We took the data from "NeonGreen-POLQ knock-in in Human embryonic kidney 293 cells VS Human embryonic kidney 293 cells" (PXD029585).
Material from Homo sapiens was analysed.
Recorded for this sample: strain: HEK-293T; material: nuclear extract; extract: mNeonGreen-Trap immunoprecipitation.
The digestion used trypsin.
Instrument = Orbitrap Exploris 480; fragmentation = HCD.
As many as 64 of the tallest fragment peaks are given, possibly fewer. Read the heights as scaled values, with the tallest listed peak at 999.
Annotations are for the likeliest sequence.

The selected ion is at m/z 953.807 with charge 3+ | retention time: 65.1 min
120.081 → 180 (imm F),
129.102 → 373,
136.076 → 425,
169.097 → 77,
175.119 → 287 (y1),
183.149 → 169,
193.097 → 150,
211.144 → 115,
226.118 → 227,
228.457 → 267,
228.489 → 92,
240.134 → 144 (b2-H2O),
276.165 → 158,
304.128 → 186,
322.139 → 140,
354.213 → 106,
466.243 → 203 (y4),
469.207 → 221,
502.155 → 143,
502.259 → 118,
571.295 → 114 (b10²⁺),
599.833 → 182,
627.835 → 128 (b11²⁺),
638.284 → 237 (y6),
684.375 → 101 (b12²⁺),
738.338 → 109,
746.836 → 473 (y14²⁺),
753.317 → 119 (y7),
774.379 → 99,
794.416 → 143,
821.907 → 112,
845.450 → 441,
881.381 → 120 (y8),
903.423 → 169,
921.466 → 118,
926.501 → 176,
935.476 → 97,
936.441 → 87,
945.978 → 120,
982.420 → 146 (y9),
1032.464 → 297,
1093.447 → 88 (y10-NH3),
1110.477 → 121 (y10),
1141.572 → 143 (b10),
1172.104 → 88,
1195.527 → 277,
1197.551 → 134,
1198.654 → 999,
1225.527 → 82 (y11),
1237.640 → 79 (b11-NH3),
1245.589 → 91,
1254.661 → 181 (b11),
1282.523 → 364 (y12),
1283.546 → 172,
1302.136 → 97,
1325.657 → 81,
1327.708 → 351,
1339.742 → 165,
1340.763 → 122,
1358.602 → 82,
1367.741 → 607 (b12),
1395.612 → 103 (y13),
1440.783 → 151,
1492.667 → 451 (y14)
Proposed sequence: EKEVVVRADDLLPLGDQTQDGDFGSR (probable)
Modified residues: none; Formula: C121H195N35O45; Monoisotopic mass: 2858.4046 Da; Explained intensity: 36%; Cleavages seen: 13 of 25; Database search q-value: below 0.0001; Protein match: U4/U6.U5 tri-snRNP-associated protein 1 (SART1, O43290); Neutral mass: 2858.399 Da